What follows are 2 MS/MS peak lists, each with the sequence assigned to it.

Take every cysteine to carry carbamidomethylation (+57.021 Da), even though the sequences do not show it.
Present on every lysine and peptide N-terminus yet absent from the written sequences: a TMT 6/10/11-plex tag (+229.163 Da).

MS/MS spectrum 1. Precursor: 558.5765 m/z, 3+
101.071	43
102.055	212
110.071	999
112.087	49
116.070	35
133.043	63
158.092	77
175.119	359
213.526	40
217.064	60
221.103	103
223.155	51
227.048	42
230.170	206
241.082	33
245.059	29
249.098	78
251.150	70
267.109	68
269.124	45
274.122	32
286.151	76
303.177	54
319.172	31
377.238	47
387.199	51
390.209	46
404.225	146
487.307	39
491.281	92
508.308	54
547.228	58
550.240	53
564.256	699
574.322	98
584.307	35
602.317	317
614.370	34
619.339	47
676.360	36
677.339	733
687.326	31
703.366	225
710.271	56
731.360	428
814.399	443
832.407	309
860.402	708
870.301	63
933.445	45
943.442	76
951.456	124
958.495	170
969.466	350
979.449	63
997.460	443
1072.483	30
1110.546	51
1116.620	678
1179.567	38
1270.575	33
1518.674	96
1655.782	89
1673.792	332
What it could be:
- FNQGQCCCAGSR | 90%
Modifications: only the fixed ones; Molecular formula: C62[13C]4H105N22[15N]O22S3; Observed mass: 1672.708 Da; Residues whose order the peaks leave open: G10-S11
Ions assigned:
101.071	43	Imm-Q
102.055	212	n/a
110.071	999	n/a
112.087	49	Imm-R-17
116.070	35	n/a
133.043	63	Imm-C(cam)
158.092	77	y1-17
175.119	359	y1
213.526	40	n/a
217.064	60	n/a
221.103	103	n/a
223.155	51	n/a
227.048	42	n/a
230.170	206	cleaved tag
241.082	33	n/a
245.059	29	n/a
249.098	78	n/a
251.150	70	n/a
267.109	68	y5-17^2
269.124	45	n/a
274.122	32	n/a
286.151	76	n/a
303.177	54	n/a
319.172	31	y3
377.238	47	b1
387.199	51	n/a
390.209	46	y4
404.225	146	n/a
487.307	39	n/a
491.281	92	b2
508.308	54	n/a
547.228	58	n/a
550.240	53	y5
564.256	699	n/a
574.322	98	n/a
584.307	35	n/a
602.317	317	b3-17
614.370	34	n/a
619.339	47	b3
676.360	36	b4
677.339	733	n/a
687.326	31	n/a
703.366	225	n/a
710.271	56	y6
731.360	428	n/a
814.399	443	n/a
832.407	309	n/a
860.402	708	n/a
870.301	63	y7
933.445	45	n/a
943.442	76	n/a
951.456	124	n/a
958.495	170	n/a
969.466	350	n/a
979.449	63	n/a
997.460	443	n/a
1072.483	30	n/a
1110.546	51	n/a
1116.620	678	n/a
1179.567	38	n/a
1270.575	33	n/a
1518.674	96	n/a
1655.782	89	n/a
1673.792	332	n/a

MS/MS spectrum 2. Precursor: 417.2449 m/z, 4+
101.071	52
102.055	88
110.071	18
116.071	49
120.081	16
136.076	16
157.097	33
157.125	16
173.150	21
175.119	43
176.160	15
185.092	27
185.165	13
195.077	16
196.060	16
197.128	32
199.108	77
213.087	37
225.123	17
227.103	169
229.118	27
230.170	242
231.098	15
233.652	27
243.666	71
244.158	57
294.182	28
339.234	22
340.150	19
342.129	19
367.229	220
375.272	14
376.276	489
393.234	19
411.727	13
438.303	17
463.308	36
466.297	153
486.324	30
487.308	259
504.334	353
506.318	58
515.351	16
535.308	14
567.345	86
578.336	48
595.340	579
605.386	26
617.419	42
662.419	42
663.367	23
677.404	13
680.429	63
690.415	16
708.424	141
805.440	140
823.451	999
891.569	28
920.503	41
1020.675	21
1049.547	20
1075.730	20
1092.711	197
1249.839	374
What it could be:
- HVEIDPEIQK | 99%
Modifications: only the fixed ones; Molecular formula: C69[13C]8H126N16[15N]2O22; Observed mass: 1664.950 Da; Residues whose order the peaks leave open: none
Ions assigned:
101.071	52	Imm-Q
102.055	88	Imm-E
110.071	18	Imm-H
116.071	49	n/a
120.081	16	n/a
136.076	16	n/a
157.097	33	n/a
157.125	16	n/a
173.150	21	n/a
175.119	43	n/a
176.160	15	n/a
185.092	27	int DP-28
185.165	13	n/a
195.077	16	n/a
196.060	16	n/a
197.128	32	n/a
199.108	77	int PE-28
213.087	37	int DP
225.123	17	n/a
227.103	169	int PE
229.118	27	int VE
230.170	242	cleaved tag
231.098	15	n/a
233.652	27	b2^2
243.666	71	n/a
244.158	57	y2-17^2
294.182	28	n/a
339.234	22	a1
340.150	19	n/a
342.129	19	int DPE
367.229	220	b1
375.272	14	n/a
376.276	489	y1
393.234	19	n/a
411.727	13	n/a
438.303	17	a2
463.308	36	n/a
466.297	153	b2
486.324	30	y2-18
487.308	259	y2-17
504.334	353	y2
506.318	58	n/a
515.351	16	n/a
535.308	14	n/a
567.345	86	a3
578.336	48	n/a
595.340	579	b3
605.386	26	n/a
617.419	42	y3
662.419	42	n/a
663.367	23	n/a
677.404	13	n/a
680.429	63	a4
690.415	16	b4-18
708.424	141	b4
805.440	140	b5-18
823.451	999	b5
891.569	28	n/a
920.503	41	b6
1020.675	21	n/a
1049.547	20	b7
1075.730	20	n/a
1092.711	197	n/a
1249.839	374	n/a

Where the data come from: Species: Homo sapiens. Pilot study mapping proteome and phosphoproteome changes in Barrett's esophagus lesions versus paired adjacent normal squamous tissue and biopsies from non-Barrett's patients. Two cohorts of ten biopsies each (discovery, deeply fractionated; validation, shallow) were TMT-multiplexed, with phosphopeptide enrichment. enzyme=trypsin. Tandem mass spectra were obtained on Q Exactive HF-X. Charge deconvolution was applied to those fragments whose charge was readable.